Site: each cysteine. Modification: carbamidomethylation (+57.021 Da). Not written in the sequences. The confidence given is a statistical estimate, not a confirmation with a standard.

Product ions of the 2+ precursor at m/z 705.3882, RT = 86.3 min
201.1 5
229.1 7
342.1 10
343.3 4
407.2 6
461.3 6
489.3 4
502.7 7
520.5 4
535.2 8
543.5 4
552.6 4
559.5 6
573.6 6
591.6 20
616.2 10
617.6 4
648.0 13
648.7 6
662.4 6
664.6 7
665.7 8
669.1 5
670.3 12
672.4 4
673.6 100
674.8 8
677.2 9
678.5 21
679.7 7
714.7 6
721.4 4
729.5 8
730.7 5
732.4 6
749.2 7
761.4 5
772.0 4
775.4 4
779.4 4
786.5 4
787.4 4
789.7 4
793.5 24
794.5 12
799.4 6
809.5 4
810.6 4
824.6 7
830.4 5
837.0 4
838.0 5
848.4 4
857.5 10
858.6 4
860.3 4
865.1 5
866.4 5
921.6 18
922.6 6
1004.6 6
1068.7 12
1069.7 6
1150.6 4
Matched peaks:
m/z 520.5: y(4)
m/z 678.5: y(6) +SA
m/z 793.5: y(7) +D
m/z 921.6: y(8) +K
m/z 1068.7: y(9) +F
m/z 535.2: y(9)^2
m/z 648.0: y(11)^2 +LL
m/z 229.1: b(2) +DL
m/z 489.3: b(4) +LF
m/z 732.4: b(6) +KD
m/z 1150.6: b(10)
m/z 591.6: y(5) or y(10)^2
m/z 794.5: y(7) iso1
m/z 922.6: y(8) iso1
m/z 1069.7: y(9) iso1
Peptide call: DLLFKDSAIM(+15.99)LK (confident)
Mods: oxidation on M10
Chemical formula: C64H108N14O19S
Calculated monoisotopic mass: 1408.7636 Da
Precursor mass error: -1.2 ppm
Residues whose order the peaks leave open: S7-A8, I9-M10, L11-K12

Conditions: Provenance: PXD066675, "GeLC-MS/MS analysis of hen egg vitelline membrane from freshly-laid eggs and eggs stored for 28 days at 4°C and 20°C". Sample organism: Gallus gallus. Experimental condition: strain: Lohmann Tradition laying hens; material: egg vitelline membrane; time: 28 days storage; treatment: storage at 20 °C. The peptides come from proteins digested with trypsin. Acquisition was done on LTQ Orbitrap Velos. The fragment scans are low resolution (about ±0.5 m/z).